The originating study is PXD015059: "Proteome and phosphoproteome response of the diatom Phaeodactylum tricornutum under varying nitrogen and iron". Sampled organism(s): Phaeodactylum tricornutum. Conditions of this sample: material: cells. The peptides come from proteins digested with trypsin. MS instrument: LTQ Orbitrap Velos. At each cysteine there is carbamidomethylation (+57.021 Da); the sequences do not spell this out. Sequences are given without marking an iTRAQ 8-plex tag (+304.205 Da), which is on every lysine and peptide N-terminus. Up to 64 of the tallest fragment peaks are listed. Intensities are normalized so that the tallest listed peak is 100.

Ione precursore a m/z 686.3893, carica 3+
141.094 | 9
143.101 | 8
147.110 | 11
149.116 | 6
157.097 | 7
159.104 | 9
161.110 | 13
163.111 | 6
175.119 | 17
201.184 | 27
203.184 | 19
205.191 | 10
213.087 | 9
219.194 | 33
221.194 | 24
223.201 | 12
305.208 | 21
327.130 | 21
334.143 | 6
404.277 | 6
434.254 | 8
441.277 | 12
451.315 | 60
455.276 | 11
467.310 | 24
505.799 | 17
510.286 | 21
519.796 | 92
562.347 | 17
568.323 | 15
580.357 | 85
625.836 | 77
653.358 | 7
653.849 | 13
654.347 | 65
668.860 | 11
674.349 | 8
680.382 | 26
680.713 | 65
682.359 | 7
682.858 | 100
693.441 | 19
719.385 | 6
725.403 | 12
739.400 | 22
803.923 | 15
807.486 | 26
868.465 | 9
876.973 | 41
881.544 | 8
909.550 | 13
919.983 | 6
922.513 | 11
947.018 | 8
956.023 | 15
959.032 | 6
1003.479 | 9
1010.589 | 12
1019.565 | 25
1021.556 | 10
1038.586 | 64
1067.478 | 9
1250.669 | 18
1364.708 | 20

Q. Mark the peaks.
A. 451.315 -> y1 +K, 580.357 -> y2 +E, 693.441 -> y3 +I, 807.486 -> y4 +N, 922.513 -> y5 +D, 1019.565 -> y6 +P, 510.286 -> y6^2, 404.277 -> b1 +V, 909.550 -> b5, 455.276 -> b5^2, 1038.586 -> b6 +E, 519.796 -> b6^2, 568.323 -> b7^2 +P, 1250.669 -> b8 +D, 625.836 -> b8^2, 1364.708 -> b9 +N, 682.858 -> b9^2, 739.400 -> b10^2 +I, 803.923 -> b11^2 +E, 562.347 -> y2-18, 1021.556 -> b6-17, 674.349 -> b9-17^2, 881.544 -> a5, 1010.589 -> a6, 680.382 -> precursor-18^3, 680.713 -> precursor-17^3, 213.087 -> int(PD), 327.130 -> int(PDN)

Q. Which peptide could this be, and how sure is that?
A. VRYSVEPDNIEK
Posterior probability: 99%

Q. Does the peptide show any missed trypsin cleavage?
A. The enzyme failed to cut after R2, giving a count of 1.

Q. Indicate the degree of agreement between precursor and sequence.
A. The theoretical value, m/z 686.3878, yields a relative error of +2.3 ppm.